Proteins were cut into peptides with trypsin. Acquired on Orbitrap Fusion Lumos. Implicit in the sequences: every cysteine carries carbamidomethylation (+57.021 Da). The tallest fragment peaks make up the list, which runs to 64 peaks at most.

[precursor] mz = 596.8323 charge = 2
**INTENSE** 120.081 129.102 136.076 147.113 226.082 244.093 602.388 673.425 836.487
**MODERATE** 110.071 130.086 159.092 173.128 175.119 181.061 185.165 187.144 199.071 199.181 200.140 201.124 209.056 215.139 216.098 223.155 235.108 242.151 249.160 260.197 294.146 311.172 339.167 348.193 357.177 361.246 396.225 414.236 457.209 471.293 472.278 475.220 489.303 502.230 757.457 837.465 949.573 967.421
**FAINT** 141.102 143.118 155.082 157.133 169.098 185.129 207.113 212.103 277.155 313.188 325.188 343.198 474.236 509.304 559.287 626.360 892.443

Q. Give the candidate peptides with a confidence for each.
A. ENLYAIQTLK [confident, 99%]

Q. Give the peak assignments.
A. 147.113 -> y1, 260.197 -> y2, 361.246 -> y3, 489.303 -> y4, 602.388 -> y5, 673.425 -> y6, 836.487 -> y7, 949.573 -> y8, 244.093 -> b2, 357.177 -> b3, 129.102 -> y1-H2O, 130.086 -> y1-NH3, 471.293 -> y4-H2O, 472.278 -> y4-NH3, 226.082 -> b2-H2O, 339.167 -> b3-H2O, 502.230 -> b4-H2O, 216.098 -> a2, 157.133 -> internal-AI-CO, 185.129 -> internal-AI, 187.144 -> internal-TL-CO, 207.113 -> internal-YA-CO, 215.139 -> internal-TL, 235.108 -> internal-YA, 242.151 -> internal-IQ, 249.160 -> internal-LY-CO, 277.155 -> internal-LY, 313.188 -> internal-AIQ, 325.188 -> internal-IQT-H2O, 343.198 -> internal-IQT, 348.193 -> internal-LYA, 414.236 -> internal-AIQT, 136.076 -> imm(Y)